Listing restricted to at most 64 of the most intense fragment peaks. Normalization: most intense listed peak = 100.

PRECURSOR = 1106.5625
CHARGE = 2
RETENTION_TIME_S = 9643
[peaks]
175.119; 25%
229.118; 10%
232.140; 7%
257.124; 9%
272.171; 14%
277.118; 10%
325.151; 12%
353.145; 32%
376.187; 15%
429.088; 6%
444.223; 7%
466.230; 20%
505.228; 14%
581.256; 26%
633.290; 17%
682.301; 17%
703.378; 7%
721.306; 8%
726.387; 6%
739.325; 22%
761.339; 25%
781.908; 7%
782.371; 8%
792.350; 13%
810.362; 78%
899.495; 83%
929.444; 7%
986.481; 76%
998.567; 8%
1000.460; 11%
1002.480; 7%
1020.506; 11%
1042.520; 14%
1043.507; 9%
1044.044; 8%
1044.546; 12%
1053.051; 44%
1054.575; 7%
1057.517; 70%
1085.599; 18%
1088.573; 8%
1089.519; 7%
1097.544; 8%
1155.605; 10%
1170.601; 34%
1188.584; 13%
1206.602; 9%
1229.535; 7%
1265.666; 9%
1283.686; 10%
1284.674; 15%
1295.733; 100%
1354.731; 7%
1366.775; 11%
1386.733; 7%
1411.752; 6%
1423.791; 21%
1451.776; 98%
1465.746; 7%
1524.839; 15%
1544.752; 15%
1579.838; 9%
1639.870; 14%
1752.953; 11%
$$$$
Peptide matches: unassigned
Neutral mass: 2211.110 Da

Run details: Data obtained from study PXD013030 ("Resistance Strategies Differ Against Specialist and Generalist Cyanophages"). Proteins extracted in 2% SDC with sonication, reduced, alkylated and digested twice with trypsin, desalted on C18 tips; label-free reverse-phase nanoLC (180 min gradient) on a Q Exactive Plus, positive mode, top-10 HCD. Conditions of this sample: organism: Synechococcus; treatment: cyanophage infection. Digestion: trypsin. Spectra were acquired by HCD fragmentation.